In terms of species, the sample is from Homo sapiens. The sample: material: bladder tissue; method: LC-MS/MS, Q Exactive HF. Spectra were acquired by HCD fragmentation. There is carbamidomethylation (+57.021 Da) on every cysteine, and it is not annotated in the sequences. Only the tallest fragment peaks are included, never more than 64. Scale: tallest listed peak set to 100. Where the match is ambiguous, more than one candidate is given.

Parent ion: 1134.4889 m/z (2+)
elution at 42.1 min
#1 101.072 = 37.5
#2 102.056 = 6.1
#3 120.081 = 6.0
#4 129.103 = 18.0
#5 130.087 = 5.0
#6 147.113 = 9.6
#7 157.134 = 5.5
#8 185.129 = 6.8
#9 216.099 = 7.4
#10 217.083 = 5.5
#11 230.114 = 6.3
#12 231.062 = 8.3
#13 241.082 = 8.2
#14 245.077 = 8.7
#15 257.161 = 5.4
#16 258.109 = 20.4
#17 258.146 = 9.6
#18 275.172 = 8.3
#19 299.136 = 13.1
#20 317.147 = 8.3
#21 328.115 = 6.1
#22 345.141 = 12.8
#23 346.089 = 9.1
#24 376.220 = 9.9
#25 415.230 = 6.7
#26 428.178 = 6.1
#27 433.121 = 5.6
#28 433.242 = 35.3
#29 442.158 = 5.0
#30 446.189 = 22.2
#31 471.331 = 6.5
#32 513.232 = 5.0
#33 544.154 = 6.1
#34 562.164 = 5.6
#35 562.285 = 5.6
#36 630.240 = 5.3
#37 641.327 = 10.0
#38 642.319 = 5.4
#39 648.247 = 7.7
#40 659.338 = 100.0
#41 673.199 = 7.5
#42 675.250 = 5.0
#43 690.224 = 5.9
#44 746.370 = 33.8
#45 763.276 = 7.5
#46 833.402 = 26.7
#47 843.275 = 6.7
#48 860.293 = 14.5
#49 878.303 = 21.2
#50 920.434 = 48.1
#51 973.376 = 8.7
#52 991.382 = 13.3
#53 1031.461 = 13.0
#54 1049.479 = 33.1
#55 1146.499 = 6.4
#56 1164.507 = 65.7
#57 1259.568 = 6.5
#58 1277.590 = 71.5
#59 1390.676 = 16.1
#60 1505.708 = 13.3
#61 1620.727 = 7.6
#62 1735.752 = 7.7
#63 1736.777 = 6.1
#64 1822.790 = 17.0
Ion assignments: 101.072 [Imm-Q] | 102.056 [Imm-E] | 129.103 [y1-H2O] | 130.087 [y1-NH3] | 147.113 [y1] | 216.099 [int(SQ)] | 217.083 [int(ES)] | 230.114 [int(TQ)] | 231.062 [int(DD)] | 245.077 [int(DE)] | 257.161 [y2-H2O] | 258.109 [int(QE)] | 258.146 [y2-NH3] | 275.172 [y2] | 299.136 [b3-H2O] | 317.147 [b3] | 345.141 [int(SQE)] | 346.089 [int(DDD)] | 376.220 [y3] | 415.230 [y4-H2O] | 428.178 [b4-H2O] | 433.121 [int(SDDD)] | 433.242 [y4] | 446.189 [b4] | 513.232 [int(PEGTQ)] | 562.285 [y5] | 630.240 [b6-H2O] | 641.327 [y6-H2O] | 648.247 [b6] | 659.338 [y6] | 746.370 [y7] | 763.276 [b7] | 833.402 [y8] | 860.293 [b8-H2O] | 878.303 [b8] | 920.434 [y9] | 973.376 [b9-H2O] | 991.382 [b9] | 1031.461 [y10-H2O] | 1049.479 [y10] | 1146.499 [y11-H2O] | 1164.507 [y11] | 1259.568 [y12-H2O] | 1277.590 [y12] | 1390.676 [y13] | 1505.708 [y14] | 1620.727 [y15] | 1735.752 [y16] | 1822.790 [y17]
Match: TSQESDDDILDESSSPEGTQK - 99%
Molecular formula: C89H142N24O45 | Calculated mass: 2266.9561 Da | Matched intensity: 90% | Backbone bonds with an ion: 18 of 20 | From protein: Rho guanine nucleotide exchange factor 16 (ARHGEF16, Q5VV41) | Location: 226-246 | Taxon: Homo sapiens | Measured neutral mass: 2266.963 Da